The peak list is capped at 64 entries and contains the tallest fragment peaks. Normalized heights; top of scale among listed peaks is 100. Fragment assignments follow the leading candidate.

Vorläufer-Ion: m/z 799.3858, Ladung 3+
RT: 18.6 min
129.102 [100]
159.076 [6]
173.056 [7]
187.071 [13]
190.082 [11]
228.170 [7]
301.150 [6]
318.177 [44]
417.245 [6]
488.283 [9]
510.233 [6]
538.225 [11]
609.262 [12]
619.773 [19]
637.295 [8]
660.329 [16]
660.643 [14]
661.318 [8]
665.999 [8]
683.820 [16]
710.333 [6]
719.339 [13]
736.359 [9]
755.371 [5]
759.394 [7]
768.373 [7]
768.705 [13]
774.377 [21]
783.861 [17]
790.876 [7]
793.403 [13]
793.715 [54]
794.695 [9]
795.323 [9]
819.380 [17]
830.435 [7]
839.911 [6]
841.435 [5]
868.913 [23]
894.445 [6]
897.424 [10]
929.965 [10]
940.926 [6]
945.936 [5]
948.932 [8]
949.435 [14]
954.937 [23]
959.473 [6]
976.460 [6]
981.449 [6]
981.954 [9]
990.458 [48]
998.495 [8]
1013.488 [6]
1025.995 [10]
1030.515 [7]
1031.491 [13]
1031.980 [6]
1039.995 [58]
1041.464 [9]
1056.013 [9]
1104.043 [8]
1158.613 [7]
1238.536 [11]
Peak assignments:
m/z 159.076: a2
m/z 173.056: y2-NH3
m/z 187.071: b2
m/z 190.082: y2
m/z 228.170: VK internal
m/z 301.150: y3-NH3
m/z 318.177: y3
m/z 417.245: y4
m/z 488.283: y5
m/z 510.233: a5
m/z 538.225: b5
m/z 609.262: b6
m/z 619.773: b12 2+
m/z 660.329: y7
m/z 683.820: b13 2+
m/z 710.333: b14-H2O 2+
m/z 719.339: b14 2+
m/z 759.394: y8
m/z 783.861: b15 2+
m/z 793.715: precursor-NH3 3+
m/z 795.323: b8
m/z 819.380: b16 2+
m/z 830.435: y9
m/z 868.913: b17 2+
m/z 894.445: y18 2+
m/z 897.424: b18 2+
m/z 929.965: y19 2+
m/z 945.936: b19-H2O 2+
m/z 954.937: b19 2+
m/z 959.473: y10
m/z 981.449: b20-H2O 2+
m/z 981.954: b20-H2O 2+ iso1
m/z 990.458: b20 2+
m/z 998.495: y20 2+
m/z 1013.488: y11-NH3
m/z 1030.515: y11
m/z 1039.995: b21 2+
m/z 1056.013: y21 2+
m/z 1104.043: b22 2+
m/z 1158.613: y12
m/z 1238.536: b12
Best hit: DAVDHAADRTADKAEAVGDAVKNG
Confidence: 99%
PTMs: none
Calculated mass: 2395.1364 Da
Mass error: -0.3 ppm
Cleavages seen: 17 of 23
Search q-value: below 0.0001
From protein: Late embryogenesis abundant protein (Amuc_0882, B2UQI0)
Position in protein: 86-109
Species: Akkermansia muciniphila
Neutral mass: 2395.136 Da

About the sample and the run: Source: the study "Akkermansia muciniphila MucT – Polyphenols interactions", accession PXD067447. Taxonomy: Akkermansia muciniphila ATCC BAA-835. The sample: strain: MucT (ATCC BAA-835); material: cells; medium: basal medium; treatment: vehicle control; time: 12 h. The protease here was trypsin. Run on Orbitrap Exploris 480, fragmented with HCD.